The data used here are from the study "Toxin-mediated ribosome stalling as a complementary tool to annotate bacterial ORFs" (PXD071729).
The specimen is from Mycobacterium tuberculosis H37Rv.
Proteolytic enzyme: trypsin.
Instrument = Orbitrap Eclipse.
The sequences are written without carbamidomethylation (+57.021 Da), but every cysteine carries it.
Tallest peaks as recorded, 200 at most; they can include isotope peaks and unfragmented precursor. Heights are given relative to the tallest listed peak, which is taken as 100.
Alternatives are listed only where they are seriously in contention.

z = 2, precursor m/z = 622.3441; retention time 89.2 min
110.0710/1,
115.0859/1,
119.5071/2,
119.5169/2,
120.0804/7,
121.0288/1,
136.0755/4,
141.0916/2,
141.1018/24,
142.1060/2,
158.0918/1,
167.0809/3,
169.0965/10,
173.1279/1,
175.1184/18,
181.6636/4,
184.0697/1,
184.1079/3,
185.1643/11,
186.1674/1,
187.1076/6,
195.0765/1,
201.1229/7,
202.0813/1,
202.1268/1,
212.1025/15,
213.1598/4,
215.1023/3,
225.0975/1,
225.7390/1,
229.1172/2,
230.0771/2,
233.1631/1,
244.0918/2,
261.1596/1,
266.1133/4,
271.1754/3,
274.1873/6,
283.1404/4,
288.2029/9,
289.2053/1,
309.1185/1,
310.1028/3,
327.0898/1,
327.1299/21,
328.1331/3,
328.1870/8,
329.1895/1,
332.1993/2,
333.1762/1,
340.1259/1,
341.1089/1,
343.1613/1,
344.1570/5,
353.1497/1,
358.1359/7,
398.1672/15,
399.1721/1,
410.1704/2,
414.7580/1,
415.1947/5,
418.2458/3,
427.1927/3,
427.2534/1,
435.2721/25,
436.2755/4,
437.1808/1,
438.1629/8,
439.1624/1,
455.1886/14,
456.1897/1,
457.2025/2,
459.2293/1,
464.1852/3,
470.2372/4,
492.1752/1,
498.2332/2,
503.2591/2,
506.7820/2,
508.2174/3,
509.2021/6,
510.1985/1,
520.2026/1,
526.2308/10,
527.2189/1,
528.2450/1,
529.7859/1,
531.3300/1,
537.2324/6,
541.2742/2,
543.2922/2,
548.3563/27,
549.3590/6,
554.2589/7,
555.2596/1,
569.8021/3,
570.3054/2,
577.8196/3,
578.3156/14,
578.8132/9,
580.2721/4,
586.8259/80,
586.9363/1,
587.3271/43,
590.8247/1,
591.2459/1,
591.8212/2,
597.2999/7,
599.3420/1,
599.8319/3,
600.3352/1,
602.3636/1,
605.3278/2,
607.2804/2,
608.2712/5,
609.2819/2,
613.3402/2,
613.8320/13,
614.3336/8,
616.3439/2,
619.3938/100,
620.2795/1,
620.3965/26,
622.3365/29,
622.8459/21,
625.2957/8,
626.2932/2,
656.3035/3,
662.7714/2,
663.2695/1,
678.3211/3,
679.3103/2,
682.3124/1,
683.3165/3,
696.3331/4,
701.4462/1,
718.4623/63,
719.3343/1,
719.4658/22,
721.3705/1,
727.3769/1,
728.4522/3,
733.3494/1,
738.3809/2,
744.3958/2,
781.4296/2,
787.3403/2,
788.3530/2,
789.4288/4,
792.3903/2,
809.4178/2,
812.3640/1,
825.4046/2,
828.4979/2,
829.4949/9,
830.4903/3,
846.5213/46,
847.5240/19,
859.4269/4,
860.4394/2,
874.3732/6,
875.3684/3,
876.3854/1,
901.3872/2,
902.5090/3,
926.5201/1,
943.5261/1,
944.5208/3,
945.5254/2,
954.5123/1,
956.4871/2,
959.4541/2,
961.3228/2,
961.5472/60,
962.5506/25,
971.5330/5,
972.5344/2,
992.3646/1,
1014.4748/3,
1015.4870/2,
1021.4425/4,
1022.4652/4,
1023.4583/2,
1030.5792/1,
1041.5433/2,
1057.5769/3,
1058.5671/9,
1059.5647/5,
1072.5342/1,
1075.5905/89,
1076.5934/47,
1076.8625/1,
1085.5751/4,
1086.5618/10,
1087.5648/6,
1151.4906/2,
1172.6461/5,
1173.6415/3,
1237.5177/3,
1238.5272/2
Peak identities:
y5	619.39
y9	1075.59
y10(2+)	586.83
y6	718.46
y8	961.55
y9 iso1	1076.59
y7	846.52
y10(2+) iso1	587.33
y4	548.36
y5 iso1	620.40
y8 iso1	962.55
y3	435.27
a2	141.10
y6 iso1	719.47
int(PND)	327.13
y7 iso1	847.52
y1	175.12
int(PN)	212.10
b4	398.17
y10-17(2+)	578.32
int(PNDQ)	455.19
precursor-17(2+)	613.83
b2	169.10
b5	526.23
y7-17	829.49
y9-17	1058.57
y2	288.20
y10-17(2+) iso1	578.81
b6	625.30
precursor-17(2+) iso1	614.33
int(NDQ)	358.14
imm(F)	120.08
a6	597.30
int(PNDQV)	554.26
b5-17	509.20
y4 iso1	549.36
y10	1172.65
b6-17	608.27
y9-17 iso1	1059.56
b7	696.33
y3 iso1	436.28
b3-17	266.11
b3	283.14
y10-18(2+)	577.82
y8-17	944.52
int(PN-28)	184.11
y10 iso1	1173.64
y2-17	271.18
b7-18	678.32
b5-18	508.22
y9-18	1057.58
int(PND) iso1	328.13
y3-17	418.25
b7-17	679.31
precursor-18(2+)	613.34
int(NDQV)	457.20
int(DQ)	244.09
y8-17 iso1	945.53
int(ND)	230.08
a5	498.23
b6-18	607.28
b6 iso1	626.29
b9	956.49
int(ALF)	332.20
b8-17	792.39
a2 iso1	142.11
b8	809.42
y1-17	158.09
int(LF-28)	233.16
int(PNDQ) iso1	456.19
int(DQV)	343.16
int(LF)	261.16
y5-17	602.36
y9-17(2+)	529.79
b4 iso1	399.17
y4-17	531.33
int(PNDQV) iso1	555.26
int(ND-28)	202.08
y2 iso1	289.21
Possible peptides:
- APNDQVALFLR	0.99
Molecular formula: C56H90N16O16; Precursor error: +1.3 ppm; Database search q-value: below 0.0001; Protein: Replicative DNA helicase DnaB (dnaB, P9WMR3); Position in protein: 608-618; Organism: Mycobacterium tuberculosis
Further peaks fit a co-eluting peptide: VLDVISSEFSMDAHADK/3 at m/z 621.97, with b2 213.16, b3 328.19, y3 333.18, b4 427.25, y4 470.24, y5 541.27, y6 656.30, y7 787.34, y8 874.37, y9 1021.44, y11 1237.52